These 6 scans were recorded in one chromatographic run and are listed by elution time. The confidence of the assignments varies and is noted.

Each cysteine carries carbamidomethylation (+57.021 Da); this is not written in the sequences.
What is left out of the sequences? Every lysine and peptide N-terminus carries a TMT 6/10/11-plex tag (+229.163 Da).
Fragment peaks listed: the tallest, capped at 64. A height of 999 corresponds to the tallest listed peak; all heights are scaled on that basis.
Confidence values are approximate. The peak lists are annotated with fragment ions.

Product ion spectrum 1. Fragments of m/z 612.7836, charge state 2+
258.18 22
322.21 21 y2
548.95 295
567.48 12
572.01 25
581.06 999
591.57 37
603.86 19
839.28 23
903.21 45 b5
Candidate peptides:
1. M[Oxidation]AYYEM[Oxidation]R, probability 60%

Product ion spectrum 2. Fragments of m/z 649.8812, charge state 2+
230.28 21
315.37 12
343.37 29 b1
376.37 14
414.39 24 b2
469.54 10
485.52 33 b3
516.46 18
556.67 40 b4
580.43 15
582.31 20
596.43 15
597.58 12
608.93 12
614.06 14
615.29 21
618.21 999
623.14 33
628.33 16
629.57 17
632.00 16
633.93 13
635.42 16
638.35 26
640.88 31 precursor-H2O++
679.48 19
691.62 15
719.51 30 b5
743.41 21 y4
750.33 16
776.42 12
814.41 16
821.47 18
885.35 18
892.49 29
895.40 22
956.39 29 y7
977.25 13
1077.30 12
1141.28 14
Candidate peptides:
1. LAAAYGM[Oxidation]K, probability 90%
Mods: oxidation on M7 | Mass error: +0.7 ppm | From protein: Ras-related protein Rab-39B (RAB39B, Q96DA2)

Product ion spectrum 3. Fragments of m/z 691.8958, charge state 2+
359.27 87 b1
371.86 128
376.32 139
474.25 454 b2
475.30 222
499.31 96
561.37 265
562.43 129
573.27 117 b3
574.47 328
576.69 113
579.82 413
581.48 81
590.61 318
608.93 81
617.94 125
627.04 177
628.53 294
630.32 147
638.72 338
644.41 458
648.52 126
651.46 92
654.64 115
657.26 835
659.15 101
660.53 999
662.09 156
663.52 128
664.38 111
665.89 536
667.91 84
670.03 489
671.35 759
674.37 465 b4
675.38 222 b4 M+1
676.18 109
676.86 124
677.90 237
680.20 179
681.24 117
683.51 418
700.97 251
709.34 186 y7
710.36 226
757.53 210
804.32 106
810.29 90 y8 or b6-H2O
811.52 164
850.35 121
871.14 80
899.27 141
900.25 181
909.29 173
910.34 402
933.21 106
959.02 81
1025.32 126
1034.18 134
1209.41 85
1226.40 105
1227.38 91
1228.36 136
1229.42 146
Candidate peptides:
1. EDVTPGAPVLR, probability 90%
Mods: only the fixed ones | Mass error: +0.2 ppm | From protein: Cadherin EGF LAG seven-pass G-type receptor 2 (CELSR2, Q9HCU4)

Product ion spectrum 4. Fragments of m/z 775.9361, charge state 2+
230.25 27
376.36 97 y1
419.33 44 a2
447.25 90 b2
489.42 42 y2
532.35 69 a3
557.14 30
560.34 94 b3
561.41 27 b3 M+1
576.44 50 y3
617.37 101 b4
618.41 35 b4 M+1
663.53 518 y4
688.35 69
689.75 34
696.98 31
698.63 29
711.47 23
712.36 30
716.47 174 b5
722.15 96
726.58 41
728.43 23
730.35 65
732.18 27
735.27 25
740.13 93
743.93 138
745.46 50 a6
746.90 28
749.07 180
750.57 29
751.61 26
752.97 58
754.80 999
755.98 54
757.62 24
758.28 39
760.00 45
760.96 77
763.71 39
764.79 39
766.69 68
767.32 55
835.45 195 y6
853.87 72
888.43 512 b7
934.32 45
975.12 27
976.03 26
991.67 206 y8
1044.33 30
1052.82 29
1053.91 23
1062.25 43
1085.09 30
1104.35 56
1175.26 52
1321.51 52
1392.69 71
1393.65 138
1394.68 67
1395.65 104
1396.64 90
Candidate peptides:
1. GCIGVGDSSLK, probability 99%
Mods: only the fixed ones | Mass error: +2.4 ppm | From protein: F-box/LRR-repeat protein 2 (FBXL2, Q9UKC9)

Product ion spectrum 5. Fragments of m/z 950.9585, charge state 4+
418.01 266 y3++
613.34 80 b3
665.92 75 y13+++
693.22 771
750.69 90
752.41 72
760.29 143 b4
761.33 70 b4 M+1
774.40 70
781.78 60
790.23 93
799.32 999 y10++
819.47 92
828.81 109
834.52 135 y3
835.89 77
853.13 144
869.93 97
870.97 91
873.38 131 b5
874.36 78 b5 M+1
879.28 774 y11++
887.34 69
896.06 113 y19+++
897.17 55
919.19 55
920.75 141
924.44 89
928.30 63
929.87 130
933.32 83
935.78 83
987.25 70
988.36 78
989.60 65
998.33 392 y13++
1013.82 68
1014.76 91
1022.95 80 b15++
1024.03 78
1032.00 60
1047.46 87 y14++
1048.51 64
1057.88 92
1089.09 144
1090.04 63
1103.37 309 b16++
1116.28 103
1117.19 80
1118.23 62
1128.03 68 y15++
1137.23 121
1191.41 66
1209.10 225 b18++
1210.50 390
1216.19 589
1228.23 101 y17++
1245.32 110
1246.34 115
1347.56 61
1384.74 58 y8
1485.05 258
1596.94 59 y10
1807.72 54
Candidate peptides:
1. YGYFLNEETNSCVTHCPDGSYQDTKK, probability 99%
Mods: only the fixed ones | Mass error: -0.5 ppm | From protein: Proprotein convertase subtilisin/kexin type 5 (PCSK5, Q92824)

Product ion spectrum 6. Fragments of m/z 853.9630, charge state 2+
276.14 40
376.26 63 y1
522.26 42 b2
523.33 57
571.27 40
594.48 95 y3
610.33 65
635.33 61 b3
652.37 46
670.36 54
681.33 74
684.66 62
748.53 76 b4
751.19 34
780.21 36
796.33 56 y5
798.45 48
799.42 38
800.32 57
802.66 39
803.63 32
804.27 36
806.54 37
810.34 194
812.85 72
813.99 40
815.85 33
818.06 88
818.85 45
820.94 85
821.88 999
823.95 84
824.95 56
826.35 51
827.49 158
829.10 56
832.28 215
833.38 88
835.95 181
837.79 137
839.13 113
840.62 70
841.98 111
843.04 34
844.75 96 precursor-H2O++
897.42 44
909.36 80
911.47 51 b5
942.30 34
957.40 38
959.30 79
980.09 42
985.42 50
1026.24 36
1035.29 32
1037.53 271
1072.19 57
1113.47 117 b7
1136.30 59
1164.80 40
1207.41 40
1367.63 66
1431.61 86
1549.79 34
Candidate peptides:
1. EYILYSDSMK, probability 90%
Mods: only the fixed ones | Mass error: +6.6 ppm | From protein: Sorting nexin-30 (SNX30, Q5VWJ9)

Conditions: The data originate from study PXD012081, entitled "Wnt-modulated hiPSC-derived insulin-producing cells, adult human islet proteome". The sample was sourced from Homo sapiens. Recorded for this sample: run type: fraction series; material: hiPSC-derived pancreatic endocrine cells and adult pancreatic islets (mixed in TMT pool); extract: basic pH reversed-phase peptide fraction. Digestion was done with trypsin. Fragmentation: CID; instrument: Orbitrap Fusion. Fragment m/z values are accurate only to about 0.5.